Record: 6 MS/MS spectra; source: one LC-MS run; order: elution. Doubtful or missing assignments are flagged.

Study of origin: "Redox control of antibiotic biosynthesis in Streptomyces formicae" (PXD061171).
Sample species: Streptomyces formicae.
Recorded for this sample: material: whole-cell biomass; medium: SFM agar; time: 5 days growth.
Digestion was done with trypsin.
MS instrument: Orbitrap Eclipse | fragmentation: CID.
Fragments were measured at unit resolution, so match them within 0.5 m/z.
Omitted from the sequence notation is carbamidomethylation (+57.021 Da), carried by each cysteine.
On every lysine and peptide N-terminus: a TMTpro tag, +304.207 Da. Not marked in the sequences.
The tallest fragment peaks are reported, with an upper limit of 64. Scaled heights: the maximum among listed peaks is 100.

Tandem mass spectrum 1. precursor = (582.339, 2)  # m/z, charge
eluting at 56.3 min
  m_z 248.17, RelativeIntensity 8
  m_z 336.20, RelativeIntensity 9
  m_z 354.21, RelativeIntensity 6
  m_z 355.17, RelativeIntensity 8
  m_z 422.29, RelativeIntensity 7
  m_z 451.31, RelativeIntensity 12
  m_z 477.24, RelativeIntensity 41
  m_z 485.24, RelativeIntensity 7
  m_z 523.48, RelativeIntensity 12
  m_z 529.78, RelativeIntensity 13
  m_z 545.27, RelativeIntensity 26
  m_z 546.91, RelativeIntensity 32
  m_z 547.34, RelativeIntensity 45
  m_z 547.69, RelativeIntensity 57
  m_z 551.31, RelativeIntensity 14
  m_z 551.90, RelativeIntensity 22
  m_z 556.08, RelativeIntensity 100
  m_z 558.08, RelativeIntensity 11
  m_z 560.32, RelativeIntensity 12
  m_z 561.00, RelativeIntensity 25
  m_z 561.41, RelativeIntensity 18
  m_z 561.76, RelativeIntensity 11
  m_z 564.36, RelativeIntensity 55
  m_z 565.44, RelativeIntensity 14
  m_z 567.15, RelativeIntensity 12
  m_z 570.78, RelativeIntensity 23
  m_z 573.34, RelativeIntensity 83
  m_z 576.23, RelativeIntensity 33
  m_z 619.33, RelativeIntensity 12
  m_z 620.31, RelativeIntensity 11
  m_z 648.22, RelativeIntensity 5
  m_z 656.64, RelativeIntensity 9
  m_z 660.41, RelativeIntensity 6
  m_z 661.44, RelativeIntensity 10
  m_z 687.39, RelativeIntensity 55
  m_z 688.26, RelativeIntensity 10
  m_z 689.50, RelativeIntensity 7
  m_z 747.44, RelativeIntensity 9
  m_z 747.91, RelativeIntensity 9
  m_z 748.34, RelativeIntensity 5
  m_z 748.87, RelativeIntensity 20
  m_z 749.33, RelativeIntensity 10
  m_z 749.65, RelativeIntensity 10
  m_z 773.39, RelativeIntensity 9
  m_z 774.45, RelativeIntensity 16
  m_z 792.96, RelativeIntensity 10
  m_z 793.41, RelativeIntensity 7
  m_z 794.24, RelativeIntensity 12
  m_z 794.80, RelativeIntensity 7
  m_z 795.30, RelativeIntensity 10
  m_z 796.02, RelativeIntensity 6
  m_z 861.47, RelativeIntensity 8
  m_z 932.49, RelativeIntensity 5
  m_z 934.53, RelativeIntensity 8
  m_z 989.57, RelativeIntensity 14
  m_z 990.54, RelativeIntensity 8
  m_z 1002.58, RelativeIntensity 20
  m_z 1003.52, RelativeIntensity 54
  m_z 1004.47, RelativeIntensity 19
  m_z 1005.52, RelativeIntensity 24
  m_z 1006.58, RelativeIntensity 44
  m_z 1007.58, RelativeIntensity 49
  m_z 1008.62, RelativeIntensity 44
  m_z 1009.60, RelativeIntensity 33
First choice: GDALLSAGR
Probability correct: 80%
Annotated peaks: 477.24 -> b2, 485.24 -> y5-H2O, 573.34 -> parent-H2O++, 661.44 -> b4, 687.39 -> y7, 688.26 -> y7 13C, 774.45 -> b5, 861.47 -> b6, 932.49 -> b7, 989.57 -> b8, 990.54 -> b8 13C

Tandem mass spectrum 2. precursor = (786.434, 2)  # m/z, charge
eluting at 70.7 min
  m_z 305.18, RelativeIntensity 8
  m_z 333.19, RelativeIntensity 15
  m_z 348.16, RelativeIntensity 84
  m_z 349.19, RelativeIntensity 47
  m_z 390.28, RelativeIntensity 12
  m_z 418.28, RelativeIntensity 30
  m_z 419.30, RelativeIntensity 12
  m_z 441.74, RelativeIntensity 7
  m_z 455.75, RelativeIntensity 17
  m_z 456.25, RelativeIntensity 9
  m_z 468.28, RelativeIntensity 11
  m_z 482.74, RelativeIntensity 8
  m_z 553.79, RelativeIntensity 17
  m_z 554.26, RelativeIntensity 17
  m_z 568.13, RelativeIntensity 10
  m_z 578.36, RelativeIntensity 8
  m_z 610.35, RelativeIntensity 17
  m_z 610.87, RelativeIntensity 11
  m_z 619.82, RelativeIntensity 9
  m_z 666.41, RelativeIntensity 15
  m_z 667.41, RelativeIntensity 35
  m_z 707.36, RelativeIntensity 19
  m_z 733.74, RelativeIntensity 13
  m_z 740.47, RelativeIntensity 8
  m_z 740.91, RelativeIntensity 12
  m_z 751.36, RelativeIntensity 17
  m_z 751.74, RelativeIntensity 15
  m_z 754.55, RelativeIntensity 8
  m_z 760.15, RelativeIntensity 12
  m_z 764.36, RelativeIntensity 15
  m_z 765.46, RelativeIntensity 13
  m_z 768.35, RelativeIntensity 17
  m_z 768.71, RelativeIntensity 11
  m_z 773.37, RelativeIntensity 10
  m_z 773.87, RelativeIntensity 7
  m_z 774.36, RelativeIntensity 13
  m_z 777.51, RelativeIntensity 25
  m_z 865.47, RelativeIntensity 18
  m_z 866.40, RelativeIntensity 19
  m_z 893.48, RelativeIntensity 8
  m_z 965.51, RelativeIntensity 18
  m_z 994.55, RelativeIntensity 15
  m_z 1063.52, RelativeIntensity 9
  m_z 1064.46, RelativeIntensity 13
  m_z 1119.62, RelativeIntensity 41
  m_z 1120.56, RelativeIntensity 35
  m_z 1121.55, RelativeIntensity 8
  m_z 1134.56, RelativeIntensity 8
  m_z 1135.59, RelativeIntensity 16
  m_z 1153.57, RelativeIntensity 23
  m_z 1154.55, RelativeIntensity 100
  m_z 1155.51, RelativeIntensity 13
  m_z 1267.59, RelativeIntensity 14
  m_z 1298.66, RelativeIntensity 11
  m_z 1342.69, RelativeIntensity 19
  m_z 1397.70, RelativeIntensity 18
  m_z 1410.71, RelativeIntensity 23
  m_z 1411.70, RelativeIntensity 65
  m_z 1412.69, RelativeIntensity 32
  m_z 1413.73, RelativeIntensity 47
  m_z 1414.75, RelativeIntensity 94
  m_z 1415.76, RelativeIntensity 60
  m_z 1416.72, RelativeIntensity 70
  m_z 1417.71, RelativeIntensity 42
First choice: unknown

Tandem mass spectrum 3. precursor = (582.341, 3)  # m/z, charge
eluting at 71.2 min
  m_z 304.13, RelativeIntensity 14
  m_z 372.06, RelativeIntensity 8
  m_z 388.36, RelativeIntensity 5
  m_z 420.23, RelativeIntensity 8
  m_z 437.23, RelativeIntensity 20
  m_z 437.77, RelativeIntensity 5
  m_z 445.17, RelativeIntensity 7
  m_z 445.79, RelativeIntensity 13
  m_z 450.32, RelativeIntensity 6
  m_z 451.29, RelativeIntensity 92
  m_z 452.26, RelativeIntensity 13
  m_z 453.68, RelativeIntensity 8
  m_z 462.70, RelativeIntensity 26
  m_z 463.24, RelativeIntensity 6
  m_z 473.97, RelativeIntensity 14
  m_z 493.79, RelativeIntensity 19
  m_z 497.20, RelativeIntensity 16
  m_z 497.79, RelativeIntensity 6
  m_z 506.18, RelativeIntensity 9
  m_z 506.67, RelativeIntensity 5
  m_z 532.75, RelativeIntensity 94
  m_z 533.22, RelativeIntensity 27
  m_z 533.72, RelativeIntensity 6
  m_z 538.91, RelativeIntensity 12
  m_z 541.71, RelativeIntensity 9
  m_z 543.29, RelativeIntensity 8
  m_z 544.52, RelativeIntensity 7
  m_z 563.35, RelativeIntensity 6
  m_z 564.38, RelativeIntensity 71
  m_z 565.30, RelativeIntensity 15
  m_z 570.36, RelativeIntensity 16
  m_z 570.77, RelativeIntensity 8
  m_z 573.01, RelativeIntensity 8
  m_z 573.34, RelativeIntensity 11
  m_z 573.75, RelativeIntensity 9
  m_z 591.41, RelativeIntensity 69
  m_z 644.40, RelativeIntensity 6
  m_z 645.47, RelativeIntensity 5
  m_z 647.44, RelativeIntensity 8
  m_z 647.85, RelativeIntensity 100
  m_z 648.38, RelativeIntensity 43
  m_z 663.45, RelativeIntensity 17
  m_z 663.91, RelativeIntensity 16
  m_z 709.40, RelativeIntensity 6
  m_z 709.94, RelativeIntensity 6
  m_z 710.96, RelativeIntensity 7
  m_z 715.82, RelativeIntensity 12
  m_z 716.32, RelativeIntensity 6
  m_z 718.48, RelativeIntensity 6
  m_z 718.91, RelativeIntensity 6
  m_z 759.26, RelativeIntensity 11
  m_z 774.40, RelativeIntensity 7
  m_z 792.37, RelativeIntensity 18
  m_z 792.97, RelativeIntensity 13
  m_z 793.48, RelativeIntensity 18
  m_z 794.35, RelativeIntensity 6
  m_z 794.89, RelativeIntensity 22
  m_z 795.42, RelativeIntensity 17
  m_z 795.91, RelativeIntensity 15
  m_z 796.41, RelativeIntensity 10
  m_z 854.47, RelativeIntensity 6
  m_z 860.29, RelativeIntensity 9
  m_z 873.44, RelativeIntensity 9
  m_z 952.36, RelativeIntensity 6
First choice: GYADNVSAVLK
Probability correct: 85%
Molecular formula: C66[13C]14H131N15[15N]4O23; Explained intensity: 49%; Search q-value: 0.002; Order not shown by the fragments: G1-V6
Annotated peaks: 451.29 -> y1, 452.26 -> y1 13C, 462.70 -> b6++, 497.20 -> a2 or b7-H2O++, 506.18 -> b7++, 532.75 -> b8-H2O++, 541.71 -> b8++, 564.38 -> y2, 565.30 -> y2 13C, 591.41 -> b9++, 647.85 -> b10++, 663.45 -> y3

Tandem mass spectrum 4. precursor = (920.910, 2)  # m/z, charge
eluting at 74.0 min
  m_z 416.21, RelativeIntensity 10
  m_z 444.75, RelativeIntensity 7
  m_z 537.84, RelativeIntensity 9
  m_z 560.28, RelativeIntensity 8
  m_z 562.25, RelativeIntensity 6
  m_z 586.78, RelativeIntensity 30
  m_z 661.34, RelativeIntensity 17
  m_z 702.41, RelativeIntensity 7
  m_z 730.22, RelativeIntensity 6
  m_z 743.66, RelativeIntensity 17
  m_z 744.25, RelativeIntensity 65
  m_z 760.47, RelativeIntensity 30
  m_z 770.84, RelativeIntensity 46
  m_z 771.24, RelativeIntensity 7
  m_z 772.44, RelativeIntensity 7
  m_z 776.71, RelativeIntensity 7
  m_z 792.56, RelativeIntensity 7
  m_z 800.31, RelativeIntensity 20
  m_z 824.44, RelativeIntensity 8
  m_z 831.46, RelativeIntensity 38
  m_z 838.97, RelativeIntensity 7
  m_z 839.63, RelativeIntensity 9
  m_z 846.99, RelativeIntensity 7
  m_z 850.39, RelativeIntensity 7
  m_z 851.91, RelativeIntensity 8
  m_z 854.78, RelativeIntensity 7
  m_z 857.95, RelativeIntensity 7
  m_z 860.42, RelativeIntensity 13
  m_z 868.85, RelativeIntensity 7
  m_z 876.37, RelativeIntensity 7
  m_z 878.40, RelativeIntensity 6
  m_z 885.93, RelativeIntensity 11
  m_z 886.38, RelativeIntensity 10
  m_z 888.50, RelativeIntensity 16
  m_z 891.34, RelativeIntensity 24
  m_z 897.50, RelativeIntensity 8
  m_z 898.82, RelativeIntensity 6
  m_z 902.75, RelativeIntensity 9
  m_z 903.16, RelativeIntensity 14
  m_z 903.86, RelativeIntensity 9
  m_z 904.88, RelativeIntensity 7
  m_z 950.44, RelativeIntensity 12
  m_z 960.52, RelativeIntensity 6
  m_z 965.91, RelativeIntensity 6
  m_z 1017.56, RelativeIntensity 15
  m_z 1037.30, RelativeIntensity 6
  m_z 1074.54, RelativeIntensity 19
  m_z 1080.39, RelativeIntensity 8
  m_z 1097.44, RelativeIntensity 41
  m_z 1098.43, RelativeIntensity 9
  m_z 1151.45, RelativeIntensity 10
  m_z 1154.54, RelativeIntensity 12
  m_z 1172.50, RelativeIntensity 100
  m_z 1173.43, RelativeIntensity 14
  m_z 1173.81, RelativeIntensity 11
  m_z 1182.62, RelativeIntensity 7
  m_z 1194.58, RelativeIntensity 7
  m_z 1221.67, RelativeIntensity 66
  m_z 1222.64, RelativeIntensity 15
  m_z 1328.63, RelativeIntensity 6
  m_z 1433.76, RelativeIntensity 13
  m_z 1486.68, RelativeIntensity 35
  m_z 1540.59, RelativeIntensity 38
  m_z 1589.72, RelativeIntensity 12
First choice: no peptide assigned

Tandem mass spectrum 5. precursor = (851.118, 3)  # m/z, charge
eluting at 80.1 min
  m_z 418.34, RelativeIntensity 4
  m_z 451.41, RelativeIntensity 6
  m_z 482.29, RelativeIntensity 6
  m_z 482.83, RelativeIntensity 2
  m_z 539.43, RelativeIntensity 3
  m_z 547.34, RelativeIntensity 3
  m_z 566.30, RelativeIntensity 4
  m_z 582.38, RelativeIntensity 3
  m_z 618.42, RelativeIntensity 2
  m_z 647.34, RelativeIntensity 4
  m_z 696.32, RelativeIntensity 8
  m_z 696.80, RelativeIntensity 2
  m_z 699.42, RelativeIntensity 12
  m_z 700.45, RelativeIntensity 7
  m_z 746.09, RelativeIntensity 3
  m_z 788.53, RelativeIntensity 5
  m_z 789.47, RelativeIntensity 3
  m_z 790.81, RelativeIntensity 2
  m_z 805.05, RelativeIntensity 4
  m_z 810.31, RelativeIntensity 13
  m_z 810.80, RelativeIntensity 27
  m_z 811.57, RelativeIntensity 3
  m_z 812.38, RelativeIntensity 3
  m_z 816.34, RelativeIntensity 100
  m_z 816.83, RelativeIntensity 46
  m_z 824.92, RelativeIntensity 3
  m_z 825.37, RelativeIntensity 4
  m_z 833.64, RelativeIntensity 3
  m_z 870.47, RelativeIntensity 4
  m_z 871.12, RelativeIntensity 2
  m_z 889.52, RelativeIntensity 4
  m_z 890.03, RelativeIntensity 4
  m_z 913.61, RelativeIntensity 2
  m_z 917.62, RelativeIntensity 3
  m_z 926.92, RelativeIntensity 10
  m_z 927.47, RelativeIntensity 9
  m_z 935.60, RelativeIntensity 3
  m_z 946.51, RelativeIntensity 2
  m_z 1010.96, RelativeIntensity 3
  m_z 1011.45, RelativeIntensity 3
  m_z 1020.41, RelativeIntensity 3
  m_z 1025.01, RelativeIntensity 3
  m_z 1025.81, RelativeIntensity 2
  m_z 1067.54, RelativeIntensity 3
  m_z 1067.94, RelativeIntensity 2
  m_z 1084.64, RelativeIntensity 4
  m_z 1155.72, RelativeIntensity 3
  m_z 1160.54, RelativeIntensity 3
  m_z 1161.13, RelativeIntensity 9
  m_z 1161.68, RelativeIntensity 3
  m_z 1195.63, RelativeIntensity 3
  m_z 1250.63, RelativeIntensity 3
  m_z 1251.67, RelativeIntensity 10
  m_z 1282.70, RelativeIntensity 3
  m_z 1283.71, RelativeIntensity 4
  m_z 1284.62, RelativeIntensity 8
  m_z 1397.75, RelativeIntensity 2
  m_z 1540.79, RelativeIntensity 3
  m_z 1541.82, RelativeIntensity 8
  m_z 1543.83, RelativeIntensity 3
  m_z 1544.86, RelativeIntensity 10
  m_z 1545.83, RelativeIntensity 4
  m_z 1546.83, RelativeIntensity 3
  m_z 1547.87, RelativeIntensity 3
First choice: unassigned

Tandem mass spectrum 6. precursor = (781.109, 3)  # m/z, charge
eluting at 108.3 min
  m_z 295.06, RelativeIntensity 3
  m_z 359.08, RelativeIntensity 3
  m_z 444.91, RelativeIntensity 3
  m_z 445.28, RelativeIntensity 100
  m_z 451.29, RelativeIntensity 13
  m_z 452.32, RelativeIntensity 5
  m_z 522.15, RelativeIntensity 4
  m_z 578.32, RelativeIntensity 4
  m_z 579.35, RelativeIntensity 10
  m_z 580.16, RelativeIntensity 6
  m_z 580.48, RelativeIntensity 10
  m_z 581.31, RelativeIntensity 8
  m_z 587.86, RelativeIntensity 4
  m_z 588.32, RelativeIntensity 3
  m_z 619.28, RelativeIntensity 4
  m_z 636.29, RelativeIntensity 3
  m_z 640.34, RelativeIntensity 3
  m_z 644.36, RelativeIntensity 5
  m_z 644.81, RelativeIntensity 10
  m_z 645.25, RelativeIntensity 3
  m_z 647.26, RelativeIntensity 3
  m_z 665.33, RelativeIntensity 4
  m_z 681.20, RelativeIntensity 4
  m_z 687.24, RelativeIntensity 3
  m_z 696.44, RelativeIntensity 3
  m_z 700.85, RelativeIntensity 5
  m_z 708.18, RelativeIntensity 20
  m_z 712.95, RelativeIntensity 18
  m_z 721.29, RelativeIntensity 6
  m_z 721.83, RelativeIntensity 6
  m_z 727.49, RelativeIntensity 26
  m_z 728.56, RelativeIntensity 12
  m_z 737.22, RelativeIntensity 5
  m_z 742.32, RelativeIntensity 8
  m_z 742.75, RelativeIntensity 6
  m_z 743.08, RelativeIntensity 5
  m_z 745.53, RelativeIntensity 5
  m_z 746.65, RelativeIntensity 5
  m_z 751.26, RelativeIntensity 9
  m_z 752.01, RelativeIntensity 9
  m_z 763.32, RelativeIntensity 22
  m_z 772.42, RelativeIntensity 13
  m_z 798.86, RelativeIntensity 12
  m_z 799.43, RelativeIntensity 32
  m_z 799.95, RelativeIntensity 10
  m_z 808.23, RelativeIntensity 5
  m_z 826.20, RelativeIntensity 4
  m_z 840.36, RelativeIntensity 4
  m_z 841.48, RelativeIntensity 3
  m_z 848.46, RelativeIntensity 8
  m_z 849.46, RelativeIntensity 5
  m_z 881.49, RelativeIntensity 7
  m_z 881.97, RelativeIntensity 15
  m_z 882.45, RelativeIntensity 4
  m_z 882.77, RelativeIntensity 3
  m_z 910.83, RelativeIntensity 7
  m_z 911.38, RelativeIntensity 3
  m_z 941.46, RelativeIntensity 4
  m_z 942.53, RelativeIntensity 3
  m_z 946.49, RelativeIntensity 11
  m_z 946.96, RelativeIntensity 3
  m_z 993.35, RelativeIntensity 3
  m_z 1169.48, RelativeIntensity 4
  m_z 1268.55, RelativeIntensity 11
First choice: SDIDLPNDLLTIFEK
Probability correct: 90%
Molecular formula: C94[13C]14H175N19[15N]4O33; Explained intensity: 28%; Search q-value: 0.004; Order not shown by the fragments: S1-L5, P6-D8
Annotated peaks: 451.29 -> y1, 452.32 -> y1 13C, 587.86 -> b8++, 644.81 -> b9++, 700.85 -> b10++, 727.49 -> y3, 728.56 -> y3 13C, 751.26 -> b11++, 799.43 -> b12-H2O++, 848.46 -> b5, 849.46 -> b5 13C, 881.97 -> b13++, 941.46 -> y5, 946.49 -> b14++